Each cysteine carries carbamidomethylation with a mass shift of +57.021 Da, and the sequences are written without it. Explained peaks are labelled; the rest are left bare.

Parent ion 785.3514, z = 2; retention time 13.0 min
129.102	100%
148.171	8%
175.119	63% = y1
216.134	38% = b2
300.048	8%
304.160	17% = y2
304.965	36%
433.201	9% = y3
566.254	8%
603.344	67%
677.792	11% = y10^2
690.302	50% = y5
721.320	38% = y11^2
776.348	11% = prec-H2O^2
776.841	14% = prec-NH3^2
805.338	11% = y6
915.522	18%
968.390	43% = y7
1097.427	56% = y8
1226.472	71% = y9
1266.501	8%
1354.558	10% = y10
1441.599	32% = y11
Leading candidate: KSKEEYDQEEER
P(correct): 99%
Share of listed intensity explained: 65% | Cleavages seen: 10 of 11 | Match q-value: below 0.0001 | Protein match: Cilia- and flagella-associated protein 36 (Cfap36, Q8C6E0) | Taxon: Mus musculus | Order taken from the database: Q8-E9

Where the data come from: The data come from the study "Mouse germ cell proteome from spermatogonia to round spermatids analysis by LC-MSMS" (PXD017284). Organism of origin: Mus musculus. Sample conditions: material: male germ cells; time: round spermatids; fraction: fraction 1. The protease here was trypsin. Data were collected with HCD fragmentation on Q Exactive HF.